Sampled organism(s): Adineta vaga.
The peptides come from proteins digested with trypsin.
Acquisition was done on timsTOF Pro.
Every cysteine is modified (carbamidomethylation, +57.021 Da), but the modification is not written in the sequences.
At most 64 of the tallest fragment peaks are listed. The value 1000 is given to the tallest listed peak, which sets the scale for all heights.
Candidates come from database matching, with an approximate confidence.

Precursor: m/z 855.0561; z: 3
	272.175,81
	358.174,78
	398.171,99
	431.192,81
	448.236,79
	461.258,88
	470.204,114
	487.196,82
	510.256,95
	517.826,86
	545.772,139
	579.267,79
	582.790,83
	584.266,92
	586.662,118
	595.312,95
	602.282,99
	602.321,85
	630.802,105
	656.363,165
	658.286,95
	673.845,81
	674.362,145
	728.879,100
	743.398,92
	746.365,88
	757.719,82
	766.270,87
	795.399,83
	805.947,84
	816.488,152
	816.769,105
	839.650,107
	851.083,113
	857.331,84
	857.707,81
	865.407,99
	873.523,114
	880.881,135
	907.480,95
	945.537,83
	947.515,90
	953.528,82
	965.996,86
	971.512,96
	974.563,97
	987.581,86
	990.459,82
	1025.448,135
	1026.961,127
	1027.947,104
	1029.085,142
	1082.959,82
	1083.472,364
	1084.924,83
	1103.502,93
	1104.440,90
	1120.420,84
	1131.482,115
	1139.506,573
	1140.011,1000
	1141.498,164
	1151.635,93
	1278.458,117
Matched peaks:
mz,ion
602.321,y5
990.459,y9
1025.448,y18++
1082.959,y19++
1139.506,y20++
1103.502,y10-H2O
602.282,y11-NH3++
1140.011,y20++ isotope
Possible sequences: {"VWIDFDQMHGNVMDAMAQAIDR": "uncertain, 60%", "another sequence or form": "uncertain, 40%"}
Precursor neutral mass: 2562.146 Da